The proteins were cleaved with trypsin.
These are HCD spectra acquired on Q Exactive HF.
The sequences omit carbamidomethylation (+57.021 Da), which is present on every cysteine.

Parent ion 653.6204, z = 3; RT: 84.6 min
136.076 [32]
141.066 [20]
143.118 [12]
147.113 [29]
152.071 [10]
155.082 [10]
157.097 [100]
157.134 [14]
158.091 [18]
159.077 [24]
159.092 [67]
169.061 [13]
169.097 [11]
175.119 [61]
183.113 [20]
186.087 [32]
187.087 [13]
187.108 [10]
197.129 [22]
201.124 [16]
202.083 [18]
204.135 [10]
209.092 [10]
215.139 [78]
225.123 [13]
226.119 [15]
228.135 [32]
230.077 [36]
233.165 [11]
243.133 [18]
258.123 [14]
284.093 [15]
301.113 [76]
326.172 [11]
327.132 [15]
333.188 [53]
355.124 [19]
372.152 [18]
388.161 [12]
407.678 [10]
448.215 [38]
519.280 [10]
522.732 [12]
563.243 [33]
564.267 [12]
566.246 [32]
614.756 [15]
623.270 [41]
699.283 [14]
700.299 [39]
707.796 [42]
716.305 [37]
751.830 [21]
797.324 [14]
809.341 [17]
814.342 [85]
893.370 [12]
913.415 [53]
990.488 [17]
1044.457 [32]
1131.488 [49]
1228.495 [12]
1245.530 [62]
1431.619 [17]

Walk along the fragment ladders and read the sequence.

For precursor m/z 653.6204 and charge 3+: neutral mass 1957.839 Da.

y series, C-terminal residue first, counted from water plus a proton (19.018):
y1 175.119: +156.101 = R
y3 333.188: +158.069 = possibly A + S, or G + T
y4 448.215: +115.027 = D
y5 563.243: +115.028 = D
y6 700.299: +137.056 = H
y7 814.342: +114.043 = N
y8 913.415: +99.073 = V
y9 1044.457: +131.042 = M
y10 1131.488: +87.031 = S
y11 1245.530: +114.042 = N
y12 1431.619: +186.089 = W
Beyond the last y ion, up to the whole peptide (MH+): 527.23 = an unread stretch

b series, N-terminal end first, starting from the mass of a proton (1.007):
b ion 157.097: +156.090 = possibly R, or G + V
b ion 228.135: +71.038 = A

Across the two ladders, b 228.135 to the complement of y 1431.619: 300.10 = an unread stretch

These singly charged ions give only part of the sequence: [gap 156.090]A[gap 300.10]WNSMVNHDD[gap 158.069]R.

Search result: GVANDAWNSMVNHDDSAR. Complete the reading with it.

156.090: GV, 156.090 by calculation
300.10: NDA, 300.107 by calculation
158.069: SA, 158.069 by calculation
Whole peptide: calculated 1957.834 Da, measured 1957.839.

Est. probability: 0.99
Fragment annotation: 157.097: b2; 814.342: y7; 301.113: internal-AND; 159.092: imm(W); 1245.530: y11; 175.119: y1; 913.415: y8; 333.188: y3; 1131.488: y10; 707.796: y12-NH3++; 623.270: y11++; 700.299: y6; 448.215: y4; 716.305: y12++; 230.077: internal-ND; 563.243: y5; 566.246: y10++; 186.087: internal-AN; 228.135: b3; 1044.457: y9; 159.077: internal-SA; 751.830: y13++; 141.066: internal-SA-H2O; 158.091: y1-NH3; 372.152: internal-ANDA; 202.083: internal-NS; 1431.619: y12; 809.341: y14++; 614.756: y11-NH3++; 258.123: internal-AW; 797.324: y7-NH3; 893.370: y16-NH3++; 1228.495: y11-NH3; 388.161: internal-WNS; 522.732: y9++; 407.678: y7++